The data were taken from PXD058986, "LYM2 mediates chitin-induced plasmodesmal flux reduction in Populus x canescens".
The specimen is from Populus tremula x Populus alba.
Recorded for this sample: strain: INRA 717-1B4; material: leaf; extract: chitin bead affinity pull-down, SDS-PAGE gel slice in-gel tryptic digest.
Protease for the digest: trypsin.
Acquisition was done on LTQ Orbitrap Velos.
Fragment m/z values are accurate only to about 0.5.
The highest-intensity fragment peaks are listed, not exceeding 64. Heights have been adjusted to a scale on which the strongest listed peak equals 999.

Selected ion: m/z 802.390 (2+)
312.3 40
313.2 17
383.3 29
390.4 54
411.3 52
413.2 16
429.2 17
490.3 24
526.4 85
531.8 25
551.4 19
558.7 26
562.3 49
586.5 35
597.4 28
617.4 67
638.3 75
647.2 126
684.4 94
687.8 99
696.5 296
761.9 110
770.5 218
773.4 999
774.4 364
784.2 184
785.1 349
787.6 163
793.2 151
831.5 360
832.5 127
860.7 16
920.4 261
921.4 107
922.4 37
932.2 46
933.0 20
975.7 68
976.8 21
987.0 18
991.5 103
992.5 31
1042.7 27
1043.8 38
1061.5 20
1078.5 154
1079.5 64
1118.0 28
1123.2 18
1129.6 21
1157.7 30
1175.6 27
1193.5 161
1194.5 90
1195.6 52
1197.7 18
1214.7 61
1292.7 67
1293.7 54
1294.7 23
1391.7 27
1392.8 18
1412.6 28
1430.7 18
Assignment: IVVVDSAM(+15.99)PNGDSQR
Match probability: 99%
Next best: none in contention
Modified residues: oxidation on M8; Calculated mass: 1602.7672 Da
Fragment assignments:
b3	312.3
a4	383.3
y3	390.4
b4	411.3
b5	526.4
y5	562.3
y11^2	597.4
y12^2	647.2
b7	684.4
y13^2	696.5
y7	773.4
y7 isotope	774.4
b8	831.5
b8 isotope	832.5
y8	920.4
y8 isotope	921.4
y9	991.5
y9 isotope	992.5
b10	1042.7
y10-17	1061.5
y10	1078.5
y10 isotope	1079.5
y11-18	1175.6
y11	1193.5
y11 isotope	1194.5
b12	1214.7
y12	1292.7
y12 isotope	1293.7
y13	1391.7
y13 isotope	1392.8
b14-17	1412.6